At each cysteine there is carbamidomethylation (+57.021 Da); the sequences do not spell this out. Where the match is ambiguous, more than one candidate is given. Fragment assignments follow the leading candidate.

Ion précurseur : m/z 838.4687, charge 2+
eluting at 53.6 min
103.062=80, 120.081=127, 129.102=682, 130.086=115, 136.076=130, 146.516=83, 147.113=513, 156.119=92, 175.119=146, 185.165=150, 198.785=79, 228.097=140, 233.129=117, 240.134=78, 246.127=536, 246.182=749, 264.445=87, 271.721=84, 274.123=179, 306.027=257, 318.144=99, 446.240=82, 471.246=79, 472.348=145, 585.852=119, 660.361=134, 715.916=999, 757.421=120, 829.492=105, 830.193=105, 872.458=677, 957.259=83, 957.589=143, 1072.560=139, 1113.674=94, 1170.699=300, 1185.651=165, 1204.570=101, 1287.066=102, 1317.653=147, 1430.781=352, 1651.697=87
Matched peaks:
129.102: y(1)-H2O+
130.086: y(1)-NH3+
136.076: Imm-Y
147.113: y(1)+
228.097: b(3)-H2O+
246.182: y(2)+
318.144: internal-PYG
472.348: y(4)+
585.852: y(11)++
715.916: y(13)++
757.421: y(14)-H2O++
829.492: y(7)+
957.589: y(8)+
1113.674: y(10)+
1170.699: y(11)+
1204.570: b(12)+
1317.653: b(13)+
Potential peptides:
#1 GSTPYGGVKLEDLIVK, very strong, 99%
PTMs: none | Chemical formula: C76H126N18O24 | Calculated monoisotopic mass: 1674.9192 Da | Precursor error: +2.2 ppm | Cleavages seen: 9 of 15 | Protein match: Acetyl-CoA acetyltransferase, mitochondrial (ACAT1, P24752) | Residues: 166-181 | Taxon: Homo sapiens | Neutral mass: 1674.923 Da | Order not shown by the fragments: G1-T3, P4-Y5, G7-V8, L10-D12

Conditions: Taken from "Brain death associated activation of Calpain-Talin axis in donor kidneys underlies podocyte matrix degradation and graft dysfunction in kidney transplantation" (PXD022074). The analysed material came from Homo sapiens. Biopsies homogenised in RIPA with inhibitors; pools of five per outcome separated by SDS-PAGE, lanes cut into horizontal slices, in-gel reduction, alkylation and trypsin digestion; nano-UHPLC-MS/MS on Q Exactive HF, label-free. Recorded for this sample: run type: fraction series; material: kidney cortex biopsy, pooled; fraction: gel slice 17. The protease here was trypsin. Analysis was carried out on Q Exactive HF.